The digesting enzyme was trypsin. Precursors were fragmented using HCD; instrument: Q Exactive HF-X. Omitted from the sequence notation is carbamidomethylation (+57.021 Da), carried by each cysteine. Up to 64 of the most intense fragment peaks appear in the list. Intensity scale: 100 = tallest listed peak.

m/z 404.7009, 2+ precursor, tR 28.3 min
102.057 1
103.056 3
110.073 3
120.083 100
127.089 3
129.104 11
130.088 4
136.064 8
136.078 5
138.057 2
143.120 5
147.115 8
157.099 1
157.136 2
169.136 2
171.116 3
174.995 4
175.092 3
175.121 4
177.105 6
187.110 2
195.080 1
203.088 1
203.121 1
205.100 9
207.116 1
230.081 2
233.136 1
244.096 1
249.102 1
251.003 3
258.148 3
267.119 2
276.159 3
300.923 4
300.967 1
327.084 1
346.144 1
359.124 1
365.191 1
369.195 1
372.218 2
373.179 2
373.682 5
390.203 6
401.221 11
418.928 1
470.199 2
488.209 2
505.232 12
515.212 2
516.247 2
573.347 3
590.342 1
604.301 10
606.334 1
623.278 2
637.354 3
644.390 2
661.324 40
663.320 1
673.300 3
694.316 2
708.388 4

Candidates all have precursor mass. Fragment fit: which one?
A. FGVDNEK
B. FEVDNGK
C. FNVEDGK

Final answer: A, FGVDNEK. Per candidate, the matched b and y ions number 7 for A, 2 for B and 2 for C.

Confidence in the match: 0.99
Explained peaks: 102.057 = E immonium; 120.083 = F immonium; 129.104 = y1-H2O; 130.088 = y1-NH3; 147.115 = y1; 157.099 = int. GV; 177.105 = a2; 205.100 = b2; 230.081 = int. DN; 244.096 = int. NE; 258.148 = y2-H2O; 276.159 = y2; 359.124 = int. DNE; 373.179 = y3-NH3; 390.203 = y3; 488.209 = y4-NH3; 505.232 = y4; 604.301 = y5; 661.324 = y6